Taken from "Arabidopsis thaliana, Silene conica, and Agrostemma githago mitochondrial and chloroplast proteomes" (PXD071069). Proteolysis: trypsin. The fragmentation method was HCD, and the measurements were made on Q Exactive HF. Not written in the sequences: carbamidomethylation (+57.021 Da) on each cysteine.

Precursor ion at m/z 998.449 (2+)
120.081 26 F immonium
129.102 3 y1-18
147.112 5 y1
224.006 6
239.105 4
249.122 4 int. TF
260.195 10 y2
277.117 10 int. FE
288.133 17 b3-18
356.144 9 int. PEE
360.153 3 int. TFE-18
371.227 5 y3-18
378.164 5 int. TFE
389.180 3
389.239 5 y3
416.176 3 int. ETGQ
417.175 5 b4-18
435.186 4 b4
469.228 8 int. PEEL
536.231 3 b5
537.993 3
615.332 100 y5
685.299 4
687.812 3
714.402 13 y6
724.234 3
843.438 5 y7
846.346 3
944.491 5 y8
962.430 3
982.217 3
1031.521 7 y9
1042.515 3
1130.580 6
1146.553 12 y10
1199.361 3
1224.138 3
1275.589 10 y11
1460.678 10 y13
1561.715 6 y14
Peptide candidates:
- GTFETGQEDSTEVPEELK	probable, 90%
Modified residues: none
Cleavages seen: 12 of 17
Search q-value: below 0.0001
Neutral mass: 1994.883 Da
Residues whose order the peaks leave open: G1-E4, G6-Q7, P14-E15